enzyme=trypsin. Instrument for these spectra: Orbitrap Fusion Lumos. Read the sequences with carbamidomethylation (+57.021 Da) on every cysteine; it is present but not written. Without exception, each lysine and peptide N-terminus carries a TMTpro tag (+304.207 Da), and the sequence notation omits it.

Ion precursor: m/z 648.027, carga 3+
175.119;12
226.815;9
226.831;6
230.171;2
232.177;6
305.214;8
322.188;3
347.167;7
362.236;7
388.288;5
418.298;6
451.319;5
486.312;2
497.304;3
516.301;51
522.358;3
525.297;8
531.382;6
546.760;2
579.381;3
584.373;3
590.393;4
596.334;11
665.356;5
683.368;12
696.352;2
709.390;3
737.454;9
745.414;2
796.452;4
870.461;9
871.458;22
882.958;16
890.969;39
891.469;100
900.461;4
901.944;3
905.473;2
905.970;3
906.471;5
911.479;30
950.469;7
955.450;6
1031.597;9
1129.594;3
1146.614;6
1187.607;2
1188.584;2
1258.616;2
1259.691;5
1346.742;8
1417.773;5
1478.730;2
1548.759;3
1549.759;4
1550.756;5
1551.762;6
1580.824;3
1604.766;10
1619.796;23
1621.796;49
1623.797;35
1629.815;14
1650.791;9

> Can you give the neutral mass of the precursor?
1941.059 Da, calculated as (m/z − 1.00728) × 3.

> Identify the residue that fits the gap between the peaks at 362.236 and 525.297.
For a gap of 163.061, the match is tyrosine (Y), with residue mass 163.063.

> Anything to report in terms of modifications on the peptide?
No, nothing to report.

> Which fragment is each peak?
ion	m/z
y1	175.119
y5	1031.597
y5²⁺	516.301
y6	1146.614
y8	1346.742
y9	1417.773
y9²⁺	709.390
y10	1580.824
b1	362.236
b2	525.297
b3	596.334
b4	683.368
b5	796.452
b6	911.479
b8	1188.584
y2-NH3	590.393
y6-NH3	1129.594
b4-H2O	665.356
a2	497.304
tag ion	305.214

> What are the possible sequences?
GYASLDYNFKR [0.99]

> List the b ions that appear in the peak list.
b1, b2, b3, b4, b5, b6 and b8.

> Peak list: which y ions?
y1, y5, y6, y8, y9 and y10.

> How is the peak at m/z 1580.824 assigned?
Peak at m/z 1580.824, assigned y10: the last 10 residues (YASLDYNFKR), charge 1+.

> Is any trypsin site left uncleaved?
Yes; the enzyme missed 1, after K10.